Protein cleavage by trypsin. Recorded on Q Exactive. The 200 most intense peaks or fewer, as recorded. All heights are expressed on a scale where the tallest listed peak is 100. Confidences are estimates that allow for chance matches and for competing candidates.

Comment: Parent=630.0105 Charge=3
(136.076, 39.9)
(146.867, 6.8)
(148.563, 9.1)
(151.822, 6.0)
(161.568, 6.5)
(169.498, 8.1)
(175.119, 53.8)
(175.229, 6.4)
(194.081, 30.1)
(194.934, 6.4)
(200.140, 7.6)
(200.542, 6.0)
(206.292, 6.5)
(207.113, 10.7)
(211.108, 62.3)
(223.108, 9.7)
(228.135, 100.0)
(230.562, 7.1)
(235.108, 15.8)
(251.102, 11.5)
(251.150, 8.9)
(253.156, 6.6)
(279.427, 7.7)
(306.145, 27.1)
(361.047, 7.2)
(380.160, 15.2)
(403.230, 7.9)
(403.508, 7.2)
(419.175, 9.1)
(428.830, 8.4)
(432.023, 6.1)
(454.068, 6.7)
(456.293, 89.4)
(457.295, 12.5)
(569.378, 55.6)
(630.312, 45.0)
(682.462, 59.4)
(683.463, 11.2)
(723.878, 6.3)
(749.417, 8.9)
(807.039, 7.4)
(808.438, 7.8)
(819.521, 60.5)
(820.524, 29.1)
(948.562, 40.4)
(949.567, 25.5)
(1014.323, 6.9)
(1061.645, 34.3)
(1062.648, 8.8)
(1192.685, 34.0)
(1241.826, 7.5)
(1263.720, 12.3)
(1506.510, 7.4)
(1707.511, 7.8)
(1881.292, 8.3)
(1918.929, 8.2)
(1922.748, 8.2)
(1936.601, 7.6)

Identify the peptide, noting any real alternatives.
VQYSFAMLEHLLPAIR
Conf.: almost certain

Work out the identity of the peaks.
136.076 is immonium Y | 175.119 is y1 | 200.140 is a2 | 207.113 is internal-SF-CO | 211.108 is b2-NH3 | 223.108 is internal-YS-CO | 228.135 is b2 | 235.108 is internal-SF | 251.102 is internal-YS | 251.150 is internal-HL | 306.145 is internal-SFA | 456.293 is y4 | 457.295 is y4 isotope | 569.378 is y5 | 682.462 is y6 | 683.463 is y6 isotope | 749.417 is y13^2 | 819.521 is y7 | 820.524 is y7 isotope | 948.562 is y8 | 949.567 is y8 isotope | 1061.645 is y9 | 1062.648 is y9 isotope | 1192.685 is y10 | 1263.720 is y11

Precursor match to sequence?
Taking 630.0098 as the calculated m/z, the error equals +1.1 ppm.

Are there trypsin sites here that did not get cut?
The peptide contains none.